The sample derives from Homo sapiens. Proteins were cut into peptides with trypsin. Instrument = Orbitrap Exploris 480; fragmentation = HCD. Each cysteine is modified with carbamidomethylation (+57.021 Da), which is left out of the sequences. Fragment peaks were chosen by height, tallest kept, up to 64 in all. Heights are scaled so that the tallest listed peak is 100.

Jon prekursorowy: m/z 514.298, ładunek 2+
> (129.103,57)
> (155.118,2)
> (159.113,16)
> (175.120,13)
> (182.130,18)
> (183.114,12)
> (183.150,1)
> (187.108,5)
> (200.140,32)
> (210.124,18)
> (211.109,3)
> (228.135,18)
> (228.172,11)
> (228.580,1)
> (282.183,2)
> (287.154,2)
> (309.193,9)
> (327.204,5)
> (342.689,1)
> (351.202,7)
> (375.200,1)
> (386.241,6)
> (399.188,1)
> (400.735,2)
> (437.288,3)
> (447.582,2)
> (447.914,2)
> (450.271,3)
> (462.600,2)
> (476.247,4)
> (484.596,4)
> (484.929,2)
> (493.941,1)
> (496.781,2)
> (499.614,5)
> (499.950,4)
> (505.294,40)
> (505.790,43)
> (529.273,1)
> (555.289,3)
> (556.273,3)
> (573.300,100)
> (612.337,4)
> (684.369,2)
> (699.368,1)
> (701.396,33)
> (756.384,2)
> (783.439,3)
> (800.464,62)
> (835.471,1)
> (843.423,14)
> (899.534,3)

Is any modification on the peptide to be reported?
No, nothing to report.

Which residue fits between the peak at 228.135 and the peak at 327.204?
gap=99.069; residue=valine (V); residue mass=99.068

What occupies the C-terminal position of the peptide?
That is arginine (R).

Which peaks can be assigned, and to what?
175.120 is y_1, 375.200 is y_3, 476.247 is y_4, 573.300 is y_5, 287.154 is y_5^2, 701.396 is y_6, 351.202 is y_6^2, 800.464 is y_7, 400.735 is y_7^2, 899.534 is y_8, 450.271 is y_8^2, 228.135 is b_2, 327.204 is b_3, 555.289 is y_5-18, 556.273 is y_5-17, 684.369 is y_6-17, 342.689 is y_6-17^2, 783.439 is y_7-17, 210.124 is b_2-18, 211.109 is b_2-17, 309.193 is b_3-18, 437.288 is b_4-18, 835.471 is b_8-18, 200.140 is a_2, 505.294 is precursor-18^2, 505.790 is precursor-17^2, 228.172 is internal VK, 399.188 is internal PTAE

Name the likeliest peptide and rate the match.
QVVKPTAER 0.99

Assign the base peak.
The ion y_5 accounts for m/z 573.300: the last 5 residues (PTAER), charge 1+.

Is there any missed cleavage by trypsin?
No missed cleavages.